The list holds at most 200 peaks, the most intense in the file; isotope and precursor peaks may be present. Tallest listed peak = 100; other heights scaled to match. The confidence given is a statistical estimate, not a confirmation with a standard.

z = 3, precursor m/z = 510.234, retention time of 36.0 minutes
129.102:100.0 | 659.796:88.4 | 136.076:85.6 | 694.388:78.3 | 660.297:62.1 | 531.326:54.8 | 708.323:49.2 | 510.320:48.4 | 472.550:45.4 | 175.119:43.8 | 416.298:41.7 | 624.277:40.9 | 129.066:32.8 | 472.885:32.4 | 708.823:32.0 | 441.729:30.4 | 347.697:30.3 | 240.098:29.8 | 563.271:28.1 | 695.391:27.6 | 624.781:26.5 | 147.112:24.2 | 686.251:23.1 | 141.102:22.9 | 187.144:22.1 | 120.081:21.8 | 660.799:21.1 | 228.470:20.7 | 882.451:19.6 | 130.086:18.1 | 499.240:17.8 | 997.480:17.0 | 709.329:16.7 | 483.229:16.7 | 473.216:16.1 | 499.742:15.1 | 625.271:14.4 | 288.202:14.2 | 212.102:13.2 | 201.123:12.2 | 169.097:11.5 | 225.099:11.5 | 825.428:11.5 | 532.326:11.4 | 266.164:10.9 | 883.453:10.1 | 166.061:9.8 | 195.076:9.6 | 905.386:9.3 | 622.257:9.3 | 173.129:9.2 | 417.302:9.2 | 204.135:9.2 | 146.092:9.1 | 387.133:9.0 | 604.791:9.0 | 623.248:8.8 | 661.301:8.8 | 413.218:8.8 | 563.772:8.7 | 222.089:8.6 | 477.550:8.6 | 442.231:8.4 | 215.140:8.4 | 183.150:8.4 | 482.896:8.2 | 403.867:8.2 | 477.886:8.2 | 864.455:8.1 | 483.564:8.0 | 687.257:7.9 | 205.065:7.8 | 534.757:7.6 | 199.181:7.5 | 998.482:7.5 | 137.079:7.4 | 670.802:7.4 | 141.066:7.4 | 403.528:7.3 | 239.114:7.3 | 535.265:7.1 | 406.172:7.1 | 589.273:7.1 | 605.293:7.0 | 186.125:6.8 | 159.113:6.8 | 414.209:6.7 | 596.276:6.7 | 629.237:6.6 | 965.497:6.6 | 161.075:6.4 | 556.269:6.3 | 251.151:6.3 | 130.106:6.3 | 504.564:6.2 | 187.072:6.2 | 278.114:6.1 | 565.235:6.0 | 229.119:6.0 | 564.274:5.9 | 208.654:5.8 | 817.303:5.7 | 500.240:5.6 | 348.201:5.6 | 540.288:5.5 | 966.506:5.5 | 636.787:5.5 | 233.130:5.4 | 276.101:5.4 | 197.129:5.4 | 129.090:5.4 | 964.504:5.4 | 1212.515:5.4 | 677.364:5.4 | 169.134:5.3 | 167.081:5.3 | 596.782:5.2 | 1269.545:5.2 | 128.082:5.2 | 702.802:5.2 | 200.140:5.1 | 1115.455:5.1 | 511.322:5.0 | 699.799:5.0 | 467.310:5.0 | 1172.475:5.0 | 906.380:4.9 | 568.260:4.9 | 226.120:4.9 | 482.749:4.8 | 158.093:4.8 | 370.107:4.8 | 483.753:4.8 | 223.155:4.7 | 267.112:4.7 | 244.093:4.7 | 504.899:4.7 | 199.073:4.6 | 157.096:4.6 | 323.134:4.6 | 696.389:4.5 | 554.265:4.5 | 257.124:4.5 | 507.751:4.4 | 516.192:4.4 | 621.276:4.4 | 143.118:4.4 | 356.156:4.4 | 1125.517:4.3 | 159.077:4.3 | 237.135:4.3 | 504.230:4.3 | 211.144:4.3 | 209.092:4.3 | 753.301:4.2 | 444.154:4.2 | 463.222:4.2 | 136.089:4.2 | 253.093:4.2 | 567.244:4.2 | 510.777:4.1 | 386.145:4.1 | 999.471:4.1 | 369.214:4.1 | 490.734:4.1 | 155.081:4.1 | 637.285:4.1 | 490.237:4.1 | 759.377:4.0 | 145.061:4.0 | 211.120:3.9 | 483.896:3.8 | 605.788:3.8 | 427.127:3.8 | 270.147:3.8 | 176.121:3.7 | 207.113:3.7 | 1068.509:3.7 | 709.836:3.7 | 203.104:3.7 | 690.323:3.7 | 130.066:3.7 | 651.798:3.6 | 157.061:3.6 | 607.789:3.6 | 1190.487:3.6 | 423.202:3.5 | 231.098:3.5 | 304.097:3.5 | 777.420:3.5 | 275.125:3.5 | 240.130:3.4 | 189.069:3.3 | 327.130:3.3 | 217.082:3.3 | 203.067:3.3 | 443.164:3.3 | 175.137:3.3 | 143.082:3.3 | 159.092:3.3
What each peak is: 136.08 -> immonium Y, 694.39 -> y5, 531.33 -> y4, 175.12 -> y1, 416.30 -> y3, 129.07 -> int. GA, 441.73 -> y7 2+, 347.70 -> y5 2+, 240.10 -> b2-NH3, 563.27 -> y10 2+, 695.39 -> y5 13C, 686.25 -> b7-H2O, 882.45 -> y7, 499.24 -> y8 2+, 997.48 -> y8, 499.74 -> y8 2+ 13C, 288.20 -> y2, 825.43 -> y6, 532.33 -> y4 13C, 266.16 -> y4 2+, 883.45 -> y7 13C, 417.30 -> y3 13C, 387.13 -> b3-NH3, 604.79 -> y11-CH4SO 2+, 413.22 -> y6 2+, 563.77 -> y10 2+ 13C, 442.23 -> y7 2+ 13C, 687.26 -> b7-H2O 13C, 205.07 -> int. M[Oxidation]G, 534.76 -> y9 2+, 998.48 -> y8 13C, 137.08 -> immonium Y 13C, 239.11 -> b2-H2O, 605.29 -> y11-CH4SO 2+ 13C, 629.24 -> b6-H2O, 161.08 -> int. GM-CO, 504.56 -> prec-NH3 3+, 187.07 -> int. AD, 564.27 -> y10 2+ 13C2, 208.65 -> y3 2+, 817.30 -> b8-H2O, 500.24 -> y8 2+ 13C2, 348.20 -> y5 2+ 13C, 636.79 -> y11 2+, 276.10 -> int. QM[Oxidation], 677.36 -> y5-NH3, 200.14 -> y3-NH3 2+, 158.09 -> y1-NH3, 244.09 -> int. GAD, 504.90 -> prec-NH3 3+ 13C, 696.39 -> y5 13C2, 554.27 -> y10-H2O 2+, 257.12 -> b2, 159.08 -> int. AD-CO, 504.23 -> prec-H2O 3+, 444.15 -> b4-NH3, 386.15 -> b3-H2O, 490.73 -> y8-NH3 2+, 637.29 -> y11 2+ 13C, 490.24 -> y8-H2O 2+, 176.12 -> y1 13C, 1068.51 -> y9, 304.10 -> int. DGM, 189.07 -> int. GM, 443.16 -> b4-H2O
ID: QQM[Oxidation]GADGMYDKLR
Assignment confidence: near certain
Explained intensity: 39%
Bond coverage: 11 of 12
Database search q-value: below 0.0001
Species: Homo sapiens
Neutral mass: 1527.680 Da
Stretches of unproven order: none

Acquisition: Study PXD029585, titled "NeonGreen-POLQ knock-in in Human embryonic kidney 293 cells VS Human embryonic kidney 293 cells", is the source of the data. Biological source: Homo sapiens. Recorded for this sample: strain: HEK-293T; material: nuclear extract; extract: mNeonGreen-Trap immunoprecipitation. The proteins had been digested by trypsin. Instrument: Orbitrap Exploris 480; fragmentation: HCD.